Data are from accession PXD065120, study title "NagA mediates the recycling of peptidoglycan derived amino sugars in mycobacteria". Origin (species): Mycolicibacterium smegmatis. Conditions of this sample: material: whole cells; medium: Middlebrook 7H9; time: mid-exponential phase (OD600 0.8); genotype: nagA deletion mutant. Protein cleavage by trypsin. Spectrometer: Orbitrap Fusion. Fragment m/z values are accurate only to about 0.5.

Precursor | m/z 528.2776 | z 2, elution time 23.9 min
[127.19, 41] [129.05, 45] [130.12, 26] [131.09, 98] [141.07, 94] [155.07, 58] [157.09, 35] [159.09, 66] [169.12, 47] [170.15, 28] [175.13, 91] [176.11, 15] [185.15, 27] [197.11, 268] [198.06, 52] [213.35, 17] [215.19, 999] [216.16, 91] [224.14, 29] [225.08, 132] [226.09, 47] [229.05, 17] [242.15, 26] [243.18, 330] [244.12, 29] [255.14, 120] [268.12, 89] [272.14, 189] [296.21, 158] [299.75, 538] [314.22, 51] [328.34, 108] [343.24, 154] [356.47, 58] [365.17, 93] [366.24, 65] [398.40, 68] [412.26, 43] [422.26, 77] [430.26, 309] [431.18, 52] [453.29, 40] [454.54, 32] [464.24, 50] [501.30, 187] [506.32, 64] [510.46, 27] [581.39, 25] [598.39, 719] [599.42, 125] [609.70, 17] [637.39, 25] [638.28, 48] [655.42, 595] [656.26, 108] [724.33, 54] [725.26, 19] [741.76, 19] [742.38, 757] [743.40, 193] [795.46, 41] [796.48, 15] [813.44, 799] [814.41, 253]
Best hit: ELASGPASAPR (confidence 99%)
Mods: none; Mass error: -0.1 ppm; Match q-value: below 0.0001; Species: Mycolicibacterium smegmatis; Measured neutral mass: 1054.541 Da; Order not fixed by the main ion series: E1-L2
Fragment ions: 157.09 -> y1-H2O+ | 175.13 -> y1+ | 215.19 -> a2+ | 225.08 -> b2-H2O+ | 243.18 -> b2+ | 255.14 -> y2-NH3+ | 272.14 -> y2+ | 296.21 -> b3-H2O+ | 299.75 -> y6++ | 314.22 -> b3+ | 328.34 -> y7++ | 343.24 -> y3+ | 412.26 -> y4-H2O+ | 430.26 -> y4+ | 431.18 -> y4+ iso1 | 501.30 -> y5+ | 581.39 -> y6-NH3+ | 598.39 -> y6+ | 599.42 -> y6+ iso1 | 637.39 -> y7-H2O+ | 638.28 -> y7-NH3+ | 655.42 -> y7+ | 656.26 -> y7+ iso1 | 724.33 -> y8-H2O+ | 725.26 -> y8-H2O+ iso1 | 742.38 -> y8+ | 743.40 -> y8+ iso1 | 795.46 -> y9-H2O+ | 813.44 -> y9+ | 814.41 -> y9+ iso1